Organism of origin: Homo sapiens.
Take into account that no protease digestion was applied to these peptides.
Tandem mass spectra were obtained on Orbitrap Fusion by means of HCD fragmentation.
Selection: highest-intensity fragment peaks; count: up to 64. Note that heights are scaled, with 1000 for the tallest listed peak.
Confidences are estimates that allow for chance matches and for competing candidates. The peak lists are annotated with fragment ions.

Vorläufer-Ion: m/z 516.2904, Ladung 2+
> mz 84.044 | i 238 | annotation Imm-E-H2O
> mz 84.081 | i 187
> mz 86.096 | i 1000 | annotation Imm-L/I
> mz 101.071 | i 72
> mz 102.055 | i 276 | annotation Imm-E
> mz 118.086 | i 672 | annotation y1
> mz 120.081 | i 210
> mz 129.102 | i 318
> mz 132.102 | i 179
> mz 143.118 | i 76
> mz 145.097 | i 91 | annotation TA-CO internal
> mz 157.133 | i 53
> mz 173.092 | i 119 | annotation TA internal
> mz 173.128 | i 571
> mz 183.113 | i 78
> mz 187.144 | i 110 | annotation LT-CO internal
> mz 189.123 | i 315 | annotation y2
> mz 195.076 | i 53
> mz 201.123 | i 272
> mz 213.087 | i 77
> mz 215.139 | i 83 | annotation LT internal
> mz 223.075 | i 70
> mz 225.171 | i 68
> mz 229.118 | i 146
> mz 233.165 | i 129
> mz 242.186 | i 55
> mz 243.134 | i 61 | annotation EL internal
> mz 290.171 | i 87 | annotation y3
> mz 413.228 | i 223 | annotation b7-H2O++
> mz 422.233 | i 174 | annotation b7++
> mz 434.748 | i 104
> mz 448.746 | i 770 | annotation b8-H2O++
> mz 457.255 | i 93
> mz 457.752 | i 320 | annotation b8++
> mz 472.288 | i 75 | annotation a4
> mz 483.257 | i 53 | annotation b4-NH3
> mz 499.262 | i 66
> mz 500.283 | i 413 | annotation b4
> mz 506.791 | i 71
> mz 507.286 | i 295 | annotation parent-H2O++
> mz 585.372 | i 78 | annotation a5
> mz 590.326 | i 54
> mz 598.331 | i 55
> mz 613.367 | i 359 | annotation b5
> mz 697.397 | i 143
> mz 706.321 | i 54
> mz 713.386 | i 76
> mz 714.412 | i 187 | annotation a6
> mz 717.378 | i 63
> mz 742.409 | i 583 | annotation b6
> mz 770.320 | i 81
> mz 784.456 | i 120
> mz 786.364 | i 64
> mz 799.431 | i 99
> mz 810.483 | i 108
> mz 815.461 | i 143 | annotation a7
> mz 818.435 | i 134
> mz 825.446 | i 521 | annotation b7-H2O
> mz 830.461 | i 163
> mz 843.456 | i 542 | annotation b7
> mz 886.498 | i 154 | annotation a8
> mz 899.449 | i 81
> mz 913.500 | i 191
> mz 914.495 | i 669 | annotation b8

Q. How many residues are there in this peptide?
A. A total of 9 residues.

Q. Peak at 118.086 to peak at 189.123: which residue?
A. The gap equals 71.037 and corresponds to alanine (A), which has a residue mass of 71.037.

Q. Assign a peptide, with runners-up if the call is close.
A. RLTELETAV, very high
Likely interfering peptide: SLLKVDQEV [z=2] - 201.12 [b2], 717.38 [y6], 784.46 [b7], 830.46 [y7], 913.50 [b8]